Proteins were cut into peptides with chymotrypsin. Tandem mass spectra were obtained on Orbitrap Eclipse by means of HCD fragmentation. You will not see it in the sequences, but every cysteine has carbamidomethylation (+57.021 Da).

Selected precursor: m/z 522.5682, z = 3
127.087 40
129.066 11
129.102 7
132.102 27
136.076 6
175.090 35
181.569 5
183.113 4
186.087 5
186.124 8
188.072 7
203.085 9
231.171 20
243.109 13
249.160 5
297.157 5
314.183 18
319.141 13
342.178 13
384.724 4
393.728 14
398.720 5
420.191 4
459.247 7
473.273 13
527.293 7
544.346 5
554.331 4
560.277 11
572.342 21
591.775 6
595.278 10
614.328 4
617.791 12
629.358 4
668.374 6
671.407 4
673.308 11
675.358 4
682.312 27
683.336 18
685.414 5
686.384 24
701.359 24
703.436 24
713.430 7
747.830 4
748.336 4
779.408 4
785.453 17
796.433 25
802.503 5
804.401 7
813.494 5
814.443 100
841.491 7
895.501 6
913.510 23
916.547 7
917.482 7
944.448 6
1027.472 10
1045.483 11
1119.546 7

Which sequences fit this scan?
AMEDSDLERVTHY
Chance of being right: 99%
Alternative assignments: none

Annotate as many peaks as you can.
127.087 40 n/a
129.066 11 n/a
129.102 7 n/a
132.102 27 n/a
136.076 6 imm. Y
175.090 35 a2
181.569 5 n/a
183.113 4 n/a
186.087 5 n/a
186.124 8 n/a
188.072 7 n/a
203.085 9 b2
231.171 20 n/a
243.109 13 n/a
249.160 5 n/a
297.157 5 n/a
314.183 18 n/a
319.141 13 y2
342.178 13 n/a
384.724 4 n/a
393.728 14 n/a
398.720 5 n/a
420.191 4 y3
459.247 7 y7++
473.273 13 n/a
527.293 7 n/a
544.346 5 n/a
554.331 4 n/a
560.277 11 y9++
572.342 21 n/a
591.775 6 n/a
595.278 10 n/a
614.328 4 n/a
617.791 12 y10++
629.358 4 n/a
668.374 6 n/a
671.407 4 n/a
673.308 11 y11-H2O++
675.358 4 y5
682.312 27 y11++
683.336 18 n/a
685.414 5 n/a
686.384 24 n/a
701.359 24 n/a
703.436 24 n/a
713.430 7 n/a
747.830 4 y12++
748.336 4 y12++ 13C
779.408 4 n/a
785.453 17 n/a
796.433 25 n/a
802.503 5 n/a
804.401 7 y6
813.494 5 n/a
814.443 100 n/a
841.491 7 n/a
895.501 6 n/a
913.510 23 n/a
916.547 7 n/a
917.482 7 y7
944.448 6 n/a
1027.472 10 n/a
1045.483 11 n/a
1119.546 7 y9